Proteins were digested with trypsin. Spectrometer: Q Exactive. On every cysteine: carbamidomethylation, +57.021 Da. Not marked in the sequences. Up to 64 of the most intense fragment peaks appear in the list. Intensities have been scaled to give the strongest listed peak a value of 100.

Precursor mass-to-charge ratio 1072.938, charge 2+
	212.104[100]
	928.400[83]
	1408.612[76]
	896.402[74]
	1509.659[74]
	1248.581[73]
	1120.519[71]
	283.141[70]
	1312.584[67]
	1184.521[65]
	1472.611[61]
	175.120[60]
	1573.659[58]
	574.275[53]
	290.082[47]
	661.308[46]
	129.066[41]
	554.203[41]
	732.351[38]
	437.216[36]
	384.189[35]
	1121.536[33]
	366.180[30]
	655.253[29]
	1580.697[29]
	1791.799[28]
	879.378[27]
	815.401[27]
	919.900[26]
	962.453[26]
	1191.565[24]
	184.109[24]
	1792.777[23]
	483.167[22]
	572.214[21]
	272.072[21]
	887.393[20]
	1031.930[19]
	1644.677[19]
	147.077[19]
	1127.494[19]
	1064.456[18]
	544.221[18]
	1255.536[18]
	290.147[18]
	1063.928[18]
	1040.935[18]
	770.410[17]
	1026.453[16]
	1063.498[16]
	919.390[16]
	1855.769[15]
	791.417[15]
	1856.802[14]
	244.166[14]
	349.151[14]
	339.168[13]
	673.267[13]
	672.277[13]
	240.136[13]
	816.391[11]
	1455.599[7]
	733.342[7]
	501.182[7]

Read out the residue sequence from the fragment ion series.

Since the precursor at m/z 1072.938 has charge 2+, its neutral mass is 2143.861 Da.

y ladder (C-terminus first), start = water + proton (19.018):
y1 175.120: +156.102 = R
y2 290.147: +115.027 = D
y3 437.216: +147.069 = F
y4 574.275: +137.059 = H
y5 661.308: +87.033 = S
y6 732.351: +71.043 = A
y7 879.378: +147.027 = M(+15.99)
y8 1026.453: +147.075 = F
y9 1127.494: +101.041 = T
y10 1184.521: +57.027 = G
y(n) 1312.584: +128.063 = a gap (could be Q, or A + G, in either order)
y(n) 1472.611: +160.027 = C(+57.02)
y(n) 1573.659: +101.048 = T
y(n) 1644.677: +71.018 = A
y(n) 1855.769: +211.092 = a gap (could be N + P, in either order)
Step from the final y ion to the whole peptide (MH+): 289.10 = residues left unassigned

b series, N-terminal end first, starting from the mass of a proton (1.007):
b2 290.082: +289.075 = a gap (could be C(+57.02) + E, in either order)
b4 501.182: +211.100 = a gap (could be N + P, in either order)
b5 572.214: +71.032 = A
b6 673.267: +101.053 = T

These steps get as far as <gap 289.075><gap 211.100>ATC<gap 128.063>GTFM[+15.9949]ASHFDR, leaving the gaps open.

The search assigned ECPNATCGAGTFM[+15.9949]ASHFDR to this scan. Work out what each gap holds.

289.075 = EC[+57.0215] (calculated 289.073)
211.100 = PN (calculated 211.096)
128.063 = GA (calculated 128.059)
Calculated mass 2143.851 Da; observed 2143.861 Da.

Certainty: 0.99
Annotation: [(129.07, "GA internal"), (175.12, "y_1+"), (184.11, "PN-CO internal"), (212.10, "PN internal"), (272.07, "b_2-H2O+"), (283.14, "PNA internal"), (290.08, "b_2+"), (290.15, "y_2+"), (384.19, "PNAT internal"), (437.22, "y_3+"), (483.17, "b_4-H2O+"), (501.18, "b_4+"), (544.22, "a_5+"), (554.20, "b_5-H2O+"), (572.21, "b_5+"), (574.28, "y_4+"), (655.25, "b_6-H2O+"), (661.31, "y_5+"), (673.27, "b_6+"), (732.35, "y_6+"), (879.38, "y_7+"), (896.40, "y_17-CH4SO++"), (919.39, "y_17-H2O++"), (919.90, "y_17-NH3++"), (928.40, "y_17++"), (962.45, "y_8-CH4SO+"), (1026.45, "y_8+"), (1040.94, "precursor-CH4SO++"), (1063.50, "y_9-CH4SO+"), (1063.93, "precursor-H2O++"), (1120.52, "y_10-CH4SO+"), (1127.49, "y_9+"), (1184.52, "y_10+"), (1191.57, "y_11-CH4SO+"), (1248.58, "y_12-CH4SO+"), (1312.58, "y_12+"), (1408.61, "y_13-CH4SO+"), (1455.60, "y_13-NH3+"), (1472.61, "y_13+"), (1509.66, "y_14-CH4SO+"), (1573.66, "y_14+"), (1580.70, "y_15-CH4SO+"), (1644.68, "y_15+"), (1791.80, "y_17-CH4SO+"), (1855.77, "y_17+")]